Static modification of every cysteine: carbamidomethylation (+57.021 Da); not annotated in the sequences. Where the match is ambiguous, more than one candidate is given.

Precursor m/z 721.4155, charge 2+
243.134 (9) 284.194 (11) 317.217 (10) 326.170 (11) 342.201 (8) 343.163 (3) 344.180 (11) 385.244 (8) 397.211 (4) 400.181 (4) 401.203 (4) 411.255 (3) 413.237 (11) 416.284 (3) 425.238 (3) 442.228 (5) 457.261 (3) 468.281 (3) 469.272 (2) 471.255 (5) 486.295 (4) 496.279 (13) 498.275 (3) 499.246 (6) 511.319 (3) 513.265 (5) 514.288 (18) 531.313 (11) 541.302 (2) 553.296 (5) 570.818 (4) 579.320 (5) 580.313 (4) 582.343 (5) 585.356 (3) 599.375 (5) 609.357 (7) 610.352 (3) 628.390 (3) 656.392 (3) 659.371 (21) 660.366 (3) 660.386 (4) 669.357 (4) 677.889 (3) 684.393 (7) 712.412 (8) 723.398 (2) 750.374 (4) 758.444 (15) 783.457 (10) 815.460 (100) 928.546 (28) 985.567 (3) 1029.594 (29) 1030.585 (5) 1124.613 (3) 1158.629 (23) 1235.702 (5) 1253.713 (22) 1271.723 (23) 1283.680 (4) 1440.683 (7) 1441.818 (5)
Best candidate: AVLETLGVQDVVAK
Estimated confidence: 99%
Calculated monoisotopic mass: 1440.8188 Da | Precursor mass error: -1.6 ppm | Cleavages seen: 10 of 13 | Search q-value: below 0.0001 | Source protein: Small ribosomal subunit protein uS5 (rpsE, B8H4F1) | Protein positions: 134-147 | Precursor neutral mass: 1440.816 Da | Residues whose order the peaks leave open: A1-V2, V12-K14
Ions assigned:
- int. LE, 243.134
- b3, 284.194
- y3, 317.217
- int. LET-H2O, 326.170
- int. VLE, 342.201
- int. VQD, 343.163
- int. LET, 344.180
- a4, 385.244
- int. GVQD, 400.181
- int. ETLG, 401.203
- b4, 413.237
- y4, 416.284
- int. VQDV, 442.228
- a5, 486.295
- b5-H2O, 496.279
- b5, 514.288
- y5, 531.313
- y11-H2O++, 570.818
- b6-H2O, 609.357
- a7, 656.392
- y6, 659.371
- b7, 684.393
- p-H2O++, 712.412
- y7, 758.444
- b8, 783.457
- y8, 815.460
- y9, 928.546
- y10, 1029.594
- y11, 1158.629
- y12-H2O, 1253.713
- y12, 1271.723
- p, 1441.818

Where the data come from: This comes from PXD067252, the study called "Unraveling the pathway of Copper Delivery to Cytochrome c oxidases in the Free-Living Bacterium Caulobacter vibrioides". The sample is from Caulobacter vibrioides NA1000. The study examines how Caulobacter vibrioides delivers copper to its aa3-type and cbb3-type cytochrome c oxidases, including the roles of the FixI ATPase, the PccA chaperone, CtaG and the outer membrane receptor TccA. Label-free proteomics compared whole-cell proteomes of wild type and Cu-trafficking or oxidase mutants, and of cells grown aerobically or microaerobically in PYE medium. Sample details: strain: NA1000; material: whole cells. Enzyme: trypsin. The instrument used was timsTOF Pro.